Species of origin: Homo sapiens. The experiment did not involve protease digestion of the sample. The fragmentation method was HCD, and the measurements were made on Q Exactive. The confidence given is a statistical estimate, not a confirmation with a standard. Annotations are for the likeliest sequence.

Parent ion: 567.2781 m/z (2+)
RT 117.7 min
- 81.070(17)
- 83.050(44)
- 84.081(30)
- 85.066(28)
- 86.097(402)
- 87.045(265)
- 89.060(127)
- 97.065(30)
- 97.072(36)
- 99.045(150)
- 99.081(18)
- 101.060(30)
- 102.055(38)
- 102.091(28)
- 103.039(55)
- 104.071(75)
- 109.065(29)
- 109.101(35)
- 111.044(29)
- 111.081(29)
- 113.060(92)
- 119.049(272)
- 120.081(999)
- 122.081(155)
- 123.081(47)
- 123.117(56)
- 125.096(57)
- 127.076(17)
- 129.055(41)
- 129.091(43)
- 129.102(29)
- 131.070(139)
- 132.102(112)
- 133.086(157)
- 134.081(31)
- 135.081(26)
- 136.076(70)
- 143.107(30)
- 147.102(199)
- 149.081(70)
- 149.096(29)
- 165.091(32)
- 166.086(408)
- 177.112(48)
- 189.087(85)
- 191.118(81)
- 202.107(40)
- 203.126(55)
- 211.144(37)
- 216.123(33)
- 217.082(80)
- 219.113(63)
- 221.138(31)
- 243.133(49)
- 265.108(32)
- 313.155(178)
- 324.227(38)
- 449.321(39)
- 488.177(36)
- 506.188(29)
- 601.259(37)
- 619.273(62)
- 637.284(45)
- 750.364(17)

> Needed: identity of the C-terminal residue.
Phenylalanine [F].

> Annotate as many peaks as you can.
m/z 166.086: y1 +F
m/z 313.155: y2 +F
m/z 217.082: b2 +SE
m/z 637.284: b6
m/z 750.364: b7 +I
m/z 506.188: b5-H2O
m/z 619.273: b6-H2O
m/z 189.087: a2
m/z 191.118: internal AF-CO
m/z 219.113: internal AF
m/z 86.097: immonium L/I
m/z 102.055: immonium E
m/z 120.081: immonium F
m/z 136.076: immonium Y

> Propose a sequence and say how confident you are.
SEYGSIIAFF
Confidence: 98%

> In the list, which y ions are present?
y1 and y2.

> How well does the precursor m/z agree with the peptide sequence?
The calculated value is m/z 567.2793, and the resulting error is -2.1 ppm.

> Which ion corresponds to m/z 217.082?
m/z 217.082 is identified as b2, representing the first 2 residues (SE), charge 1+.